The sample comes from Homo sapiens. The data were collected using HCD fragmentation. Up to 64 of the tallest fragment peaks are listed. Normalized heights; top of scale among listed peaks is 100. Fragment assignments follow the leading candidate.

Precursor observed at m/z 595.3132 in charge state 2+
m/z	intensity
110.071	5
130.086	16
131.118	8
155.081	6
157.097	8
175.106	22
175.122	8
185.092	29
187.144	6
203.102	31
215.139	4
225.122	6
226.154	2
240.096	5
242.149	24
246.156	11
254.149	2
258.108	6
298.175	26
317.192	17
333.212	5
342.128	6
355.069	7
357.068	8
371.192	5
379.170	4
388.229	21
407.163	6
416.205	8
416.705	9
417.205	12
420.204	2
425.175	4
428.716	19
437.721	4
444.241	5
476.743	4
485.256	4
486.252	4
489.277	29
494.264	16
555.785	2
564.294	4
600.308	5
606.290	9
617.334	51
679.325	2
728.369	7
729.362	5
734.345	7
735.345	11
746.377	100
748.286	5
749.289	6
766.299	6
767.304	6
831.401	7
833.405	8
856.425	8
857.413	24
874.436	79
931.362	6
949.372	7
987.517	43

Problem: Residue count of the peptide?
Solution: 11 residues in total.

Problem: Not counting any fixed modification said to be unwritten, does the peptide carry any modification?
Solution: Negative.

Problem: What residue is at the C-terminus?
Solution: R, arginine.

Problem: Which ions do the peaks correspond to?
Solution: {"246.156": "y2", "317.192": "y3", "388.229": "y4", "489.277": "y5", "617.334": "y6", "746.377": "y7", "874.436": "y8", "437.721": "y8++", "987.517": "y9", "494.264": "y9++", "203.102": "b2", "444.241": "b4", "600.308": "y6-NH3", "728.369": "y7-H2O", "856.425": "y8-H2O", "857.413": "y8-NH3", "428.716": "y8-H2O++", "485.256": "y9-H2O++", "185.092": "b2-H2O", "298.175": "b3-H2O", "175.106": "a2", "187.144": "int TL-CO", "215.139": "int TL", "240.096": "int QE-H2O", "242.149": "int LQ", "258.108": "int QE", "371.192": "int LQE"}

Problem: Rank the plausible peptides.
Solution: TTLQEQTAAAR
Chance of being right: 99%
Next best: none close